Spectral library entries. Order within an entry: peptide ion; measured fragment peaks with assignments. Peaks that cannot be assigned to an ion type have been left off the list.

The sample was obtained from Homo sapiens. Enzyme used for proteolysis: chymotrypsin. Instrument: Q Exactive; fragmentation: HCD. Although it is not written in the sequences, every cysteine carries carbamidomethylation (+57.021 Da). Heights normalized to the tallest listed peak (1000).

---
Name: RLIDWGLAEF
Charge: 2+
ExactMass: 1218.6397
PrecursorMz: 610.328
mz: [120.081, 143.117, 157.133, 159.090, 166.086, 171.112, 173.092, 185.128, 201.087, 201.123, 229.118, 242.148, 277.118, 295.128, 314.171, 348.157, 355.278, 359.134, 366.164, 371.202, 383.275, 427.749, 463.267, 481.274, 498.303, 684.380, 741.404, 826.493, 854.487, 897.529, 925.524, 1026.567, 1054.568]
i: [749, 19, 32, 40, 861, 47, 164, 58, 582, 76, 23, 38, 878, 84, 28, 44, 24, 28, 37, 90, 67, 51, 45, 28, 420, 102, 940, 437, 1000, 390, 882, 171, 568]
ion: ["imm. F", "int. GL-CO", "int. LA-CO", "imm. W", "y1", "int. GL", "int. AE-CO", "int. LA", "int. AE", "int. ID-CO", "int. ID", "int. GLA", "y2-H2O", "y2", "int. LAE", "y3-H2O", "a3", "int. DWG", "y3", "b6²⁺", "b3", "b7²⁺", "b8²⁺", "b4-NH3", "b4", "b5", "b6", "a7", "b7", "a8", "b8", "a9", "b9"]
How sure: 0.99

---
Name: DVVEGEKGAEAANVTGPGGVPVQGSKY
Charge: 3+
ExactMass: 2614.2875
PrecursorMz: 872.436
mz: [155.081, 169.134, 186.087, 186.124, 187.108, 197.128, 201.123, 212.103, 214.118, 215.103, 216.134, 229.116, 257.124, 269.124, 297.155, 310.176, 311.171, 314.171, 315.168, 325.187, 389.708, 397.209, 443.214, 454.229, 469.240, 507.740, 543.259, 544.790, 564.276, 565.261, 573.301, 578.777, 582.288, 597.335, 623.824, 629.276, 635.799, 681.353, 685.332, 726.849, 727.346, 735.856, 755.860, 757.372, 760.397, 761.390, 778.409, 861.402, 877.476, 885.431, 934.500, 991.522, 1014.471, 1085.509, 1088.572, 1128.564, 1138.539, 1145.594, 1156.549, 1246.644, 1253.560, 1270.590, 1369.659, 1452.691, 1453.698, 1470.701, 1527.727, 1837.892]
i: [42, 37, 53, 31, 145, 27, 31, 83, 40, 249, 31, 48, 33, 32, 27, 78, 128, 115, 41, 84, 42, 31, 73, 177, 132, 37, 127, 290, 52, 95, 99, 110, 168, 131, 44, 50, 109, 25, 159, 31, 61, 69, 36, 28, 37, 35, 1000, 27, 57, 73, 94, 90, 116, 108, 441, 26, 34, 383, 146, 350, 44, 202, 107, 34, 37, 62, 71, 33]
ion: ["int. GP", "int. VP-CO", "int. AN", "int. KG", "a2", "int. VP", "int. VT", "int. GPG", "int. NV", "b2", "int. SK", "int. VE", "int. AAN", "int. GPGG", "int. GEK-H2O", "y2", "int. PGGV", "b3", "int. GEK", "int. PVQ", "y7²⁺", "y3", "b4", "y4", "int. PVQGS", "b10²⁺", "b11²⁺", "y11²⁺", "y5-H2O", "y5-NH3", "y12²⁺", "b12²⁺", "y5", "int. PVQGSK", "y13²⁺", "b6", "b13²⁺", "y6", "b14²⁺", "b15-H2O²⁺", "b15-NH3²⁺", "b15²⁺", "b16-NH3²⁺", "b7", "y7-H2O", "y7-NH3", "y7", "b19-NH3²⁺", "y8", "b9", "y9", "y10", "b10", "b11", "y11", "y12-NH3", "b12-H2O", "y12", "b12", "y13", "b13-NH3", "b13", "b14", "b15-H2O", "b15-H2O+i", "b15", "b16", "b20"]
How sure: 0.99

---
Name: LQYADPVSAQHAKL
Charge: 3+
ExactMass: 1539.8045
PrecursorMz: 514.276
mz: [131.082, 132.102, 136.076, 141.065, 159.076, 159.112, 169.097, 169.133, 185.092, 187.071, 187.108, 197.128, 200.140, 207.113, 209.104, 213.087, 214.154, 225.123, 235.107, 242.150, 260.197, 264.134, 284.161, 287.135, 292.129, 312.156, 331.234, 337.160, 350.135, 363.165, 405.212, 424.191, 466.769, 468.294, 475.775, 478.195, 533.288, 568.807, 573.269, 591.276, 596.350, 620.313, 650.339, 667.387, 754.420, 853.488, 950.542, 1065.568, 1136.606]
i: [79, 156, 765, 54, 111, 88, 88, 363, 83, 64, 106, 201, 94, 348, 85, 89, 78, 313, 267, 771, 211, 77, 73, 51, 66, 62, 109, 57, 328, 60, 60, 111, 73, 230, 752, 49, 206, 66, 55, 183, 70, 82, 135, 169, 1000, 154, 582, 150, 77]
ion: ["int. SA-CO", "y1", "imm. Y", "int. SA-H2O", "int. SA", "int. VS-CO", "int. VS-H2O", "int. PV-CO", "int. DP-CO", "int. AD", "int. VS", "int. PV", "int. AK", "int. YA-CO", "int. HA", "int. DP", "a2", "b2-NH3", "int. YA", "b2", "y2", "int. QY-CO", "int. PVS", "int. SAQ", "int. QY", "int. DPV", "y3", "int. AQH", "int. YAD", "int. QYA", "b3", "int. SAQH", "y9-H2O²⁺", "y4", "y9²⁺", "int. QYAD", "y10²⁺", "y11²⁺", "b5-H2O", "b5", "y5", "int. PVSAQH", "y12²⁺", "y6", "y7", "y8", "y9", "y10", "y11"]
How sure: 0.99